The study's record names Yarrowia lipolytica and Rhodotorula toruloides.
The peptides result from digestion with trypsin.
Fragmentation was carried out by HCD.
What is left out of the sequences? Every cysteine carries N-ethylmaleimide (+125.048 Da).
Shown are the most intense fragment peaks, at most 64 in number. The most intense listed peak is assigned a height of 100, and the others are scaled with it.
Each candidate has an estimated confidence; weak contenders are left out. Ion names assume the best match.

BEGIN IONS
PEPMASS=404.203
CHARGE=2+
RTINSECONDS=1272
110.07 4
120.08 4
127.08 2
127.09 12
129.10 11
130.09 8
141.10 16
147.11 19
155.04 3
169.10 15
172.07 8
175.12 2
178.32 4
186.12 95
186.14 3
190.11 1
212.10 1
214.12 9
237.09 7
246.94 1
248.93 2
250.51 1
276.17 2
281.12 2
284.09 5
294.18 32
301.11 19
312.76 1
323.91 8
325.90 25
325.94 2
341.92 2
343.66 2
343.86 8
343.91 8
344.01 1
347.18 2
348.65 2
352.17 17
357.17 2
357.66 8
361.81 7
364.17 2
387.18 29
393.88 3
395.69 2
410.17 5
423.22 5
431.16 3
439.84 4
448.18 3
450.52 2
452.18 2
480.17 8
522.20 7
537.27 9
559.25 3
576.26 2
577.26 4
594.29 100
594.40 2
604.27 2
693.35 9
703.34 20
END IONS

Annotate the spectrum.
120.08 = Imm-F | 129.10 = y1-H2O | 130.09 = y1-NH3 | 147.11 = y1 | 172.07 = int GN | 186.12 = a2 | 214.12 = b2 | 276.17 = y2-H2O | 294.18 = y2 | 301.11 = int GNE | 347.18 = y6²⁺ | 395.69 = precursor-NH3²⁺ | 423.22 = y3 | 448.18 = int GNEF | 537.27 = y4 | 577.26 = y5-NH3 | 594.29 = y5 | 693.35 = y6

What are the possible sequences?
NVGNEFK, probability 99%